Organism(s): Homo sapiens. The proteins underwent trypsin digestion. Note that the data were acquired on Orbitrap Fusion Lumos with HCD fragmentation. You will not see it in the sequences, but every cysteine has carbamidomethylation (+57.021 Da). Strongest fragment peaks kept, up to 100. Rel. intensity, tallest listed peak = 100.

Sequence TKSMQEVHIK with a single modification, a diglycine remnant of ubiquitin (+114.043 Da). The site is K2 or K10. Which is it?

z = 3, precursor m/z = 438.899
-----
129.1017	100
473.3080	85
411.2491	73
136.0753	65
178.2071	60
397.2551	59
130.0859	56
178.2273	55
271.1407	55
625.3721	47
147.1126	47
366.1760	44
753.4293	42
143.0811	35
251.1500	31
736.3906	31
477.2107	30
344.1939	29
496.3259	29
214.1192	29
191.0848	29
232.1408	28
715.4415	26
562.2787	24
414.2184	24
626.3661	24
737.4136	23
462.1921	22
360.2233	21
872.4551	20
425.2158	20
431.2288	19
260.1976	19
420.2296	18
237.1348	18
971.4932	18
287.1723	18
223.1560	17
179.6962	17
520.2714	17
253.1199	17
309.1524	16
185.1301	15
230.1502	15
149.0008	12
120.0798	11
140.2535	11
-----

Fits K2, not K10: y1 at 147.1126, y3 at 397.2551 and y5 at 625.3721. K2 is the modified position, so the peptide reads TK[+114.0429]SMQEVHIK.

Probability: 0.99
Interpreted peaks: 129.1017 = y1-H2O | 130.0859 = y1-NH3 | 147.1126 = y1 | 260.1976 = y2 | 344.1939 = b2 | 366.1760 = internal EVH | 397.2551 = y3 | 431.2288 = b3 | 496.3259 = y4 | 625.3721 = y5 | 736.3906 = y6-NH3 | 753.4293 = y6 | 971.4932 = y8